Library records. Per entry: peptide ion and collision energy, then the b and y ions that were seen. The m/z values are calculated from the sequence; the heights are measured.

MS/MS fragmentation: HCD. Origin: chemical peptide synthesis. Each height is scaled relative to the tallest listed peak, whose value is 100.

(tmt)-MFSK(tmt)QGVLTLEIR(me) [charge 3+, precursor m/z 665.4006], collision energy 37
<pre>
[189.135, 61] [y1]
[302.219, 100] [y2]
[361.211, 22] [b1]
[431.261, 4] [y3]
[476.788, 6] [b4^2]
[508.279, 10] [b2]
[540.817, 9] [b5^2]
[544.345, 3] [y4]
[569.328, 19] [b6^2]
[595.311, 5] [b3]
[618.862, 28] [b7^2]
[645.393, 16] [y5]
[675.404, 19] [b8^2]
[725.928, 24] [b9^2]
[743.961, 7] [y11^2]
[758.477, 11] [y6]
[782.470, 9] [b10^2]
[817.496, 7] [y12^2]
[846.992, 22] [b11^2]
[914.567, 10] [y8]
[1042.625, 6] [y9]
</pre>

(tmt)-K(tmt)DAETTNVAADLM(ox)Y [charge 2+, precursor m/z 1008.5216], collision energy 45
<pre>
[182.081, 3] [y1]
[329.117, 13] [y2]
[587.428, 16] [b1]
[609.840, 100] [b7^2]
[659.374, 15] [b8^2]
[694.893, 5] [b9^2]
[702.455, 48] [b2]
[730.411, 2] [b10^2]
[773.492, 11] [b3]
[787.925, 3] [b11^2]
[902.535, 24] [b4]
[1003.582, 10] [b5]
[1104.630, 6] [b6]
[1218.673, 28] [b7]
[1317.741, 3] [b8]
[1388.779, 1] [b9]
</pre>

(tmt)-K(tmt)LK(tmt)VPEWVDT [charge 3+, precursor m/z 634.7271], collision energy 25
<pre>
[120.066, 12] [y1]
[235.092, 33] [y2]
[294.218, 8] [b1^2]
[350.760, 8] [b2^2]
[520.240, 4] [y4]
[529.389, 17] [b3^2]
[578.923, 100] [b4^2]
[691.971, 38] [b6^2]
[746.336, 29] [y6]
[785.010, 46] [b7^2]
[834.544, 46] [b8^2]
[845.404, 4] [y7]
[892.058, 25] [b9^2]
</pre>

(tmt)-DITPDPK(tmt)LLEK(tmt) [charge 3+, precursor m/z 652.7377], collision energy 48
<pre>
[345.197, 100] [b1]
[376.276, 19] [y1]
[458.281, 22] [b2]
[505.318, 10] [y2]
[544.876, 2] [y5^2]
[559.329, 15] [b3]
[593.402, 13] [y6^2]
[613.363, 1] [b7^2]
[618.402, 8] [y3]
[731.486, 7] [y4]
[771.409, 16] [b5]
</pre>

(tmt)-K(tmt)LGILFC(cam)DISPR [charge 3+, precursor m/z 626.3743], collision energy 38
<pre>
[175.119, 14] [y1]
[272.172, 16] [y2]
[294.218, 18] [b1^2]
[350.760, 11] [b2^2]
[359.204, 10] [y3]
[374.176, 1] [y6^2]
[379.270, 54] [b3^2]
[435.812, 54] [b4^2]
[472.288, 100] [y4]
[492.355, 53] [b5^2]
[565.889, 20] [b6^2]
[587.315, 9] [y5]
[587.428, 6] [b1]
[645.904, 7] [b7^2]
[700.512, 3] [b2]
[703.418, 98] [b8^2]
[747.345, 17] [y6]
[757.534, 7] [b3]
[759.960, 5] [b9^2]
[803.476, 5] [b10^2]
[852.002, 3] [b11^2]
[870.618, 7] [b4]
[894.414, 22] [y7]
[983.702, 4] [b5]
[1007.498, 14] [y8]
[1120.582, 3] [y9]
[1130.770, 1] [b6]
[1177.603, 8] [y10]
[1290.688, 5] [y11]
</pre>

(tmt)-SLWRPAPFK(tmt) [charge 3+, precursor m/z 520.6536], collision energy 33
<pre>
[310.702, 31] [y3^2]
[317.202, 8] [b1]
[346.221, 2] [y4^2]
[376.276, 22] [y1]
[386.737, 100] [b4^2]
[394.747, 5] [y5^2]
[430.286, 29] [b2]
[435.263, 2] [b5^2]
[470.782, 10] [b6^2]
[472.798, 4] [y6^2]
[523.344, 14] [y2]
[565.837, 6] [y7^2]
[592.843, 4] [b8^2]
[616.366, 14] [b3]
[620.397, 72] [y3]
[622.379, 9] [y8^2]
[691.434, 7] [y4]
[772.467, 3] [b4]
[788.487, 39] [y5]
</pre>

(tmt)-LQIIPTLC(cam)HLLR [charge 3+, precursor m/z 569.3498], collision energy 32
<pre>
[175.119, 4] [y1]
[269.677, 3] [y4^2]
[288.203, 3] [y2]
[343.254, 3] [b1]
[349.692, 4] [y5^2]
[401.287, 4] [y3]
[406.234, 3] [y6^2]
[456.758, 3] [y7^2]
[471.313, 52] [b2]
[505.284, 34] [y8^2]
[538.346, 10] [y4]
[561.826, 1] [y9^2]
[584.397, 100] [b3]
[653.381, 1] [b9^2]
[697.481, 36] [b4]
[698.377, 18] [y5]
[811.461, 12] [y6]
[895.581, 4] [b6]
[912.508, 12] [y7]
[1008.665, 2] [b7]
[1009.561, 90] [y8]
[1122.645, 1] [y9]
[1168.696, 1] [b8]
</pre>

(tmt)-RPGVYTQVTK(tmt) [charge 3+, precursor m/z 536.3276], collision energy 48
<pre>
[193.639, 5] [b1^2]
[270.676, 17] [b3^2]
[376.276, 69] [y1]
[386.271, 32] [b1]
[401.742, 15] [b5^2]
[452.266, 11] [b6^2]
[477.323, 100] [y2]
[483.324, 2] [b2]
[516.295, 21] [b7^2]
[534.319, 1] [y7^2]
[540.346, 8] [b3]
[565.830, 1] [b8^2]
[576.392, 31] [y3]
[639.414, 10] [b4]
[704.450, 7] [y4]
[802.477, 5] [b5]
[805.498, 6] [y5]
[903.525, 6] [b6]
[968.561, 2] [y6]
[1031.583, 6] [b7]
</pre>